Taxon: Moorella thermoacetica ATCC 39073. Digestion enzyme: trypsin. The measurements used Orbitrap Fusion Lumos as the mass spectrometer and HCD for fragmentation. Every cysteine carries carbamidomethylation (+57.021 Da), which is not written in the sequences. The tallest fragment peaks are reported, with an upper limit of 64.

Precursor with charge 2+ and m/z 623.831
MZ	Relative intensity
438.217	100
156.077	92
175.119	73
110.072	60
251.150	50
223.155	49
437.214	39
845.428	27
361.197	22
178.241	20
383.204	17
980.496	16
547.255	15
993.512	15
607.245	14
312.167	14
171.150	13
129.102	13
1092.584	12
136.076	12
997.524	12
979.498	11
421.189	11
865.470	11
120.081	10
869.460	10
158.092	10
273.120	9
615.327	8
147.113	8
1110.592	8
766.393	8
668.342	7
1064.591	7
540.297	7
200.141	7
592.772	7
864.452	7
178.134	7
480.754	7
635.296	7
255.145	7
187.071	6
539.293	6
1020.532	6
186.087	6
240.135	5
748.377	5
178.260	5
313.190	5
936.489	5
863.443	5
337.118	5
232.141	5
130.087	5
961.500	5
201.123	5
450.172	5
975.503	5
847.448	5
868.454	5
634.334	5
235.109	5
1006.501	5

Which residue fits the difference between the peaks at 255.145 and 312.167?
It works out to 57.022, which fits glycine (G) (residue mass 57.021).

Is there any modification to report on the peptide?
Nope.

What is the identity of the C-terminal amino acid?
Histidine (H).

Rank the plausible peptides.
1) HLQSIEGVAGVH	firm, 99%

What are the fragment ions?
110.072 [imm H], 156.077 [y1], 223.155 [a2], 251.150 [b2], 255.145 [y2], 312.167 [y3], 361.197 [b3-H2O], 383.204 [y4], 539.293 [y6], 668.342 [y7], 864.452 [b8], 868.454 [y9]

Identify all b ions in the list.
b2 and b8.

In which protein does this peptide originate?
Methylenetetrahydrofolate reductase (Moth_1191, Q2RJ84), residues 269 to 280; it is shared, with other genes numbering 1.